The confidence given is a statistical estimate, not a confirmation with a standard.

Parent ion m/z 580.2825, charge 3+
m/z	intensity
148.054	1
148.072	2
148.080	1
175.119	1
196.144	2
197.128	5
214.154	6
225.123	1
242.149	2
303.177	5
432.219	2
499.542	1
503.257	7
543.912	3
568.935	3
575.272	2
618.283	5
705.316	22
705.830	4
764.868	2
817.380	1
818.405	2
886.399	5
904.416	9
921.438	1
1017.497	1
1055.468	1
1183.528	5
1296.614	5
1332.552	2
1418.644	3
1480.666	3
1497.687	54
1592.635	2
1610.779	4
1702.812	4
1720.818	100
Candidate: no confident match

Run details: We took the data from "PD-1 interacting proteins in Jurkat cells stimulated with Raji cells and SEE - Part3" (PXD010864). The sample originates from Homo sapiens. Affinity purification-mass spectrometry of Twin-Strep-tagged PD-1 expressed in Jurkat T cells to define the PD-1 interactome after contact with Raji B cells, with or without PD-L1 and the superantigen SEE. Cells were lysed before or 2 and 5 min after contact, with untagged PD-1 Jurkat cells as specificity controls, in three biological replicates. The runs here are peak lists from data-dependent runs used for spectral library building. Sample conditions: strain: Jurkat T cells with Raji B cells; material: cell lysate; extract: Strep-Tactin affinity purification of PD-1 complexes. Protease: trypsin. MS used: Orbitrap Fusion Lumos. Note that fragments of known charge are reported as if singly charged.